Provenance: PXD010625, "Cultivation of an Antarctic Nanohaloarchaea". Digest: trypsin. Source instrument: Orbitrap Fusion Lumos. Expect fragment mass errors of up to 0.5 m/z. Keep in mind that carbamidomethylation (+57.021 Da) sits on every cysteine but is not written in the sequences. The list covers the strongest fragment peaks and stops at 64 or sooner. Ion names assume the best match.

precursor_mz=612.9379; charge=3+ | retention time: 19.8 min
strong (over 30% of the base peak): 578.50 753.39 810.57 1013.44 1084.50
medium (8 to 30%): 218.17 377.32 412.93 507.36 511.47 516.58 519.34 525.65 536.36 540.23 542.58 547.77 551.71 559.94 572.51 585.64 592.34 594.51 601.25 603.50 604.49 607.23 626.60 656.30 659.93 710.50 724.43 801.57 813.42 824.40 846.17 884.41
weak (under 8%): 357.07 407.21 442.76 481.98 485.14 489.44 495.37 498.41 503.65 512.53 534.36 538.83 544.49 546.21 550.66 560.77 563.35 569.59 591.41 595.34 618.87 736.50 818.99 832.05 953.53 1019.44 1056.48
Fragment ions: 218.17 [y2 +AK]; 519.34 [y5 +EGD]; 656.30 [y6 +H]; 753.39 [y7 +P]; 377.32 [y7(2+)]; 824.40 [y8 +A]; 953.53 [y9 +E]; 618.87 [y12(2+) +PDA]; 818.99 [y15(2+) +ERD]; 601.25 [b5]; 813.42 [b7 +PD]; 884.41 [b8 +A]; 442.76 [b8(2+)]; 1013.44 [b9 +E]; 507.36 [b9(2+)]; 1084.50 [b10 +A]; 591.41 [b11(2+) +P]; 659.93 [b12(2+) +H]; 724.43 [b13(2+) +E]; 810.57 [b15(2+) +GD]; 846.17 [b16(2+) +A]; 498.41 [b9-H2O(2+)]; 801.57 [b15-H2O(2+)]; 412.93 [y8(2+) or y12(3+)]; 607.23 [precursor-H2O(3+)]
Best candidate: AEERDPDAEAPHEGDAK
Chance of being right: 0.99
Alternative assignments: none
Error: -0.2 ppm
Share of listed intensity explained: 58%
Bonds covered: 11 of 16
Neutral mass: 1835.792 Da